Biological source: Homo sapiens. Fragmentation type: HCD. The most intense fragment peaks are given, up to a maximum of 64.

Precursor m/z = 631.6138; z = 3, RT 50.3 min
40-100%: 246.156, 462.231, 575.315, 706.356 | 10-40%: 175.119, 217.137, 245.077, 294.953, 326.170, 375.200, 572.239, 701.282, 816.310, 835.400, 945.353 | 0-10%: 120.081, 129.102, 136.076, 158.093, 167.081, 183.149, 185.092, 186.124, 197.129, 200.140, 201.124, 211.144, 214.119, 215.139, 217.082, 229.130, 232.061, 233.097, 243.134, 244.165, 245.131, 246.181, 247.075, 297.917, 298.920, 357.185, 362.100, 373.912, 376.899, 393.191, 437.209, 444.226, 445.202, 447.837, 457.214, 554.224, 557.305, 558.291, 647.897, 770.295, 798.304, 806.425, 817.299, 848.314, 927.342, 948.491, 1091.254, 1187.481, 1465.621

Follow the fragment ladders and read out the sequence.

The precursor ion (m/z 631.6138, charge 3+) has a neutral mass of 1891.820 Da.

y series, read from the C-terminus, starting from water plus a proton (19.018):
y1 175.119: +156.101 = R
y2 246.156: +71.037 = A
y3 375.200: +129.044 = E
y4 462.231: +87.031 = S
y5 575.315: +113.084 = L/I
y6 706.356: +131.041 = M
y7 835.400: +129.044 = E
y8 948.491: +113.091 = L/I
How far from the last y ion to MH+? 944.34 = unidentified residues

b ladder as read from the N-terminus, with a proton (1.007) as the base:
b2 211.144: +210.137 = a gap, perhaps L/I + P
b3 326.170: +115.026 = D
b4 457.214: +131.044 = M
b5 572.239: +115.025 = D
b6 701.282: +129.043 = E
b7 816.310: +115.028 = D
b8 945.353: +129.043 = E
b10 1187.481: +242.128 = a gap, perhaps E + L/I, or K + N

These singly charged ions give only part of the sequence: [210.137]DMDEDELEMLSEAR. L stands for leucine or isoleucine, which have the same mass.

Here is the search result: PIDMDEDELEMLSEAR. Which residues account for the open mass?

PI weighs 210.137, for the gap of 210.137.
The whole peptide comes to 1891.818 Da, against 1891.820 measured.

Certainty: firm
Fragment annotation: y4+ (462.231), y5+ (575.315), y6+ (706.356), y2+ (246.156), y7+ (835.400), y1+ (175.119), b8+ (945.353), b3+ (326.170), b7+ (816.310), y3+ (375.200), b5+ (572.239), int DE (245.077), int ML-CO (217.137), b6+ (701.282), b10+ (1187.481), int EL (243.134), a2+ (183.149), b8-H2O+ (927.342), y2-NH3+ (229.130), b7-H2O+ (798.304), int EL-CO (215.139), int SE (217.082), int ML (245.131), y4-H2O+ (444.226), y5-NH3+ (558.291), y5-H2O+ (557.305), y1-NH3+ (158.093), b5-H2O+ (554.224), b4+ (457.214), y4-NH3+ (445.202), int LS (201.124), int DMD (362.100), y8+ (948.491), b2+ (211.144), int DM (247.075), y3-H2O+ (357.185)